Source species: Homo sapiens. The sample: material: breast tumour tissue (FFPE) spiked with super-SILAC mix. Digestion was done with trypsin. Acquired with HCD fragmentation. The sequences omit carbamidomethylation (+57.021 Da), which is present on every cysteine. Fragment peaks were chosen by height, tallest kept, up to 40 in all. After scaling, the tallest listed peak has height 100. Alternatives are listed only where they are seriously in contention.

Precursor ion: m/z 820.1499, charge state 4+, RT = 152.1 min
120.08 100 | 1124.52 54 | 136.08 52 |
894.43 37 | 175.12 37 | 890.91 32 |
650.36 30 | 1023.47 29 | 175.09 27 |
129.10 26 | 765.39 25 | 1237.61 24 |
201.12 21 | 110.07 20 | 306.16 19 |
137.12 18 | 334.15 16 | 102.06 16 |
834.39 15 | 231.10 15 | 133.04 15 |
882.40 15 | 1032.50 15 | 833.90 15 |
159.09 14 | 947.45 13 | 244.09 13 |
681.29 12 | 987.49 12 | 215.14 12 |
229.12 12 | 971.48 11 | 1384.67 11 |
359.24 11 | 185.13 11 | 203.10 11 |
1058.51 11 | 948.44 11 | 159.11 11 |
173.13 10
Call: SVQNHN[Deamidated]NKSVNESLNNLFITEEDYQALR
Confidence: 0.40
Close rivals: SVQN[Deamidated]HNNKSVNESLNNLFITEEDYQALR (0.25); SVQ[Deamidated]NHNNKSVNESLNNLFITEEDYQALR (0.10); SVQNHNNKSVN[Deamidated]ESLNNLFITEEDYQALR (0.05)
Too few site-determining ions to place the modification firmly.
Neutral mass: 3276.570 Da
Fragment ions (first sequence): 102.06 = imm(E), 110.07 = imm(H), 120.08 = imm(F), 136.08 = imm(Y), 159.11 = a2+, 173.13 = int. SL-CO, 175.12 = y1+, 185.13 = int. AL, 201.12 = int. SL, 203.10 = int. TE-CO, 215.14 = int. IT, 231.10 = int. TE, 244.09 = int. NE, 359.24 = y3+, 650.36 = y5+, 681.29 = b6+, 765.39 = y6+, 833.90 = b15++, 882.40 = b16-NH3++, 890.91 = b16++, 894.43 = y7+, 947.45 = b17++, 1023.47 = y8+, 1124.52 = y9+, 1237.61 = y10+, 1384.67 = y11+